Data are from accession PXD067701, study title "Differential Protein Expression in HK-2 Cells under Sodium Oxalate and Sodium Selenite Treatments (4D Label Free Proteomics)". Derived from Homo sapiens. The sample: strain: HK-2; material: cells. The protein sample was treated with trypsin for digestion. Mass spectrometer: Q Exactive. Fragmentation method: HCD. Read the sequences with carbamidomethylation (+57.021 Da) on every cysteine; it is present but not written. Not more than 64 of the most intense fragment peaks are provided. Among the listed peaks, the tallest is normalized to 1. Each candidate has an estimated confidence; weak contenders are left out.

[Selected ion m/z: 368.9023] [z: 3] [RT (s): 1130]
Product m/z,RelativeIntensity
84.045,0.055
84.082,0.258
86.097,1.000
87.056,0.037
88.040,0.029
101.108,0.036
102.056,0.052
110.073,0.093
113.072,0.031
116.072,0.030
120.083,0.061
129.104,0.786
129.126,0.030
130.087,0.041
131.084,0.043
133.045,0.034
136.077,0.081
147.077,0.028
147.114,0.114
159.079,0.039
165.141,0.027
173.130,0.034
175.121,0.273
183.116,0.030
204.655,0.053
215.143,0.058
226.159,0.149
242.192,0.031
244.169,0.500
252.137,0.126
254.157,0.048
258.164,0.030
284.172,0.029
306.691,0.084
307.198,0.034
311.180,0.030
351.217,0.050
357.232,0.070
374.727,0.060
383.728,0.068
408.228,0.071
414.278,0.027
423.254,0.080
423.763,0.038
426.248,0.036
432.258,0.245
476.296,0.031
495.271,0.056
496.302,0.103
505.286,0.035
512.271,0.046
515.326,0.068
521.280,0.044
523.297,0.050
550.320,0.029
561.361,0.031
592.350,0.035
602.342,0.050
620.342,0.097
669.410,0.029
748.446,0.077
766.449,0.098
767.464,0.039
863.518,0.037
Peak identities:
| m/z | ion |
|---|---|
| 147.114 | y1 |
| 244.169 | y2 |
| 414.278 | y4 |
| 515.326 | y5 |
| 258.164 | y5(2+) |
| 306.691 | y6(2+) |
| 669.410 | y7 |
| 766.449 | y8 |
| 383.728 | y8(2+) |
| 863.518 | y9 |
| 432.258 | y9(2+) |
| 496.302 | y10(2+) |
| 242.192 | b2 |
| 129.104 | y1-H2O |
| 130.087 | y1-NH3 |
| 226.159 | y2-H2O |
| 748.446 | y8-H2O |
| 374.727 | y8-H2O(2+) |
| 423.254 | y9-H2O(2+) |
| 476.296 | b5-NH3 |
| 252.137 | int. PPG |
| 521.280 | int. PPGPTA |
| 84.082 | Imm-K-NH3 |
| 86.097 | Imm-L/I |
| 101.108 | Imm-K |
Sequence: IKPPGPTAVPK
Match confidence: confident
PTMs: none
Formula: C52H89N13O13
Intensity explained: 67%
Backbone bonds with an ion: 9 of 10
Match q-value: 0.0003
Protein's organism: Homo sapiens